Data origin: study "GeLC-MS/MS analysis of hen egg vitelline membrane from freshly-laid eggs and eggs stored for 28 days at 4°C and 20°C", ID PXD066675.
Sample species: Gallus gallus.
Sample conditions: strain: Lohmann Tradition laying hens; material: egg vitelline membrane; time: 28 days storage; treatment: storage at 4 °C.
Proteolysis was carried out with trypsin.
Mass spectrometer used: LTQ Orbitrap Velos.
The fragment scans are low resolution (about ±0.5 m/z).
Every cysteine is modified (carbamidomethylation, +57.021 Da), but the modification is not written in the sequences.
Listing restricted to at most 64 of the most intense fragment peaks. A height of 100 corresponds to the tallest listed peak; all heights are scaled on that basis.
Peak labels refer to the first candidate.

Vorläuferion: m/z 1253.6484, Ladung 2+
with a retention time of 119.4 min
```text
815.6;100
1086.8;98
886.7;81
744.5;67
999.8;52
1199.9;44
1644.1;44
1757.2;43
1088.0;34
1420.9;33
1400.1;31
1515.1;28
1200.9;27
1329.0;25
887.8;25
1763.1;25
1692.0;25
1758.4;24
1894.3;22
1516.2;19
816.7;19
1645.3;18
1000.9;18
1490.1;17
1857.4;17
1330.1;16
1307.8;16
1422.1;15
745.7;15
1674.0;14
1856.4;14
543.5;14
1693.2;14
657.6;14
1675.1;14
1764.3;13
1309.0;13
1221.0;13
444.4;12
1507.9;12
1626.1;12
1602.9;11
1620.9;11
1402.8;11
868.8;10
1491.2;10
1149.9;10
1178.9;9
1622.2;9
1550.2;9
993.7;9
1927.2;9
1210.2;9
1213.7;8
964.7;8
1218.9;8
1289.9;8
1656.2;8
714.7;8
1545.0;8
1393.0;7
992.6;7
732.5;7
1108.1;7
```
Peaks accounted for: y4 444.4 | y5 +V 543.5 | y6 +N 657.6 | y7 +S 744.5 | y8 +A 815.6 | y9 +A 886.7 | y10 +L 999.8 | y11 +S 1086.8 | y12 +L 1199.9 | y13 +E 1329.0 | y14 +A 1400.1 | y15 +D 1515.1 | y16 +E 1644.1 | y17 +I 1757.2 | y19 +AV 1927.2 | b9 992.6 | b12 +DAE 1307.8 | b13 +L 1420.9 | b14 +S 1507.9 | b15 +L 1620.9 | b16 +A 1692.0 | b17 +A 1763.1 | y9-H2O 868.8 | b7-H2O 732.5 | b12-H2O 1289.9 | b13-H2O 1402.8 | b15-H2O 1602.9 | b16-H2O 1674.0 | a9 964.7 | a13 1393.0 | y7 M+1 745.7 | y8 M+1 816.7 | y9 M+1 887.8 | y10 M+1 1000.9 | y11 M+1 1088.0 | y12 M+1 1200.9 | b12 M+1 1309.0 | y13 M+1 1330.1 | y15 M+1 1516.2 | y16 M+1 1645.3 | b16-H2O M+1 1675.1 | b16 M+1 1693.2
Interpretation: MM[Oxidation]ISTAVIEDAELSLAASNVGLVR (prob. 0.65); else M[Oxidation]MISTAVIEDAELSLAASNVGLVR (prob. 0.35)
Positional isomers that this scan does not fully resolve.